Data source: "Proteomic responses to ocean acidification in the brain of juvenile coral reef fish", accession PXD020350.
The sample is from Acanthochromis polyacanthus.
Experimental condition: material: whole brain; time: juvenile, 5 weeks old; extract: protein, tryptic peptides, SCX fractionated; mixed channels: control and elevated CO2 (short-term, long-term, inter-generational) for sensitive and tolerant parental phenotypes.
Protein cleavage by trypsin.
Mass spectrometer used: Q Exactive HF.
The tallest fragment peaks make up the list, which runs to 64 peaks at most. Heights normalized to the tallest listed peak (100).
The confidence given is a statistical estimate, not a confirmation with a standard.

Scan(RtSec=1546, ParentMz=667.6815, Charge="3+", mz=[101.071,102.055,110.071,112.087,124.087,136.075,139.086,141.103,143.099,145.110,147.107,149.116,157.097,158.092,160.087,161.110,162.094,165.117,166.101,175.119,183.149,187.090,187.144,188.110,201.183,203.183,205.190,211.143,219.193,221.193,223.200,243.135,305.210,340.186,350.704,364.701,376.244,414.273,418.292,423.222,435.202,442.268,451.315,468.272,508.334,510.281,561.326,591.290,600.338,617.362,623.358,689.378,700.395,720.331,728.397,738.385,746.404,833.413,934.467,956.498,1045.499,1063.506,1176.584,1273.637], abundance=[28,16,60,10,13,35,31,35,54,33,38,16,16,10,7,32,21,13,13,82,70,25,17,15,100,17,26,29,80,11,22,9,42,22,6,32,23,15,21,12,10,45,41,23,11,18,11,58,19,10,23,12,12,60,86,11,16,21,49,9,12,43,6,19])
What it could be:
1) [iTRAQ8plex]-HTGQPLETIEGVMER (99%)
Modified residues: an iTRAQ 8-plex tag on the N-terminus; Calculated monoisotopic mass: 2000.0304 Da; Bonds covered: 11 of 14; Protein match: ATP-dependent Clp protease proteolytic subunit (A0A3Q1FCS0); Protein's organism: Acanthochromis polyacanthus; Observed mass: 2000.023 Da; Stretches of unproven order: T2-G3, G11-V12, M13-E14
Ion assignments:
  175.119 y_1+
  435.202 y_3+
  591.290 y_5+
  720.331 y_6+
  833.413 y_7+
  934.467 y_8+
  1063.506 y_9+
  1176.584 y_10+
  1273.637 y_11+
  442.268 b_1+
  600.338 b_3+
  728.397 b_4+
  364.701 b_4++
  158.092 y_1-NH3+
  1045.499 y_9-H2O+
  414.273 a_1+
  340.186 PLE internal
  101.071 Imm-Q
  102.055 Imm-E
  110.071 Imm-H
  112.087 Imm-R-NH3
  305.210 cleaved tag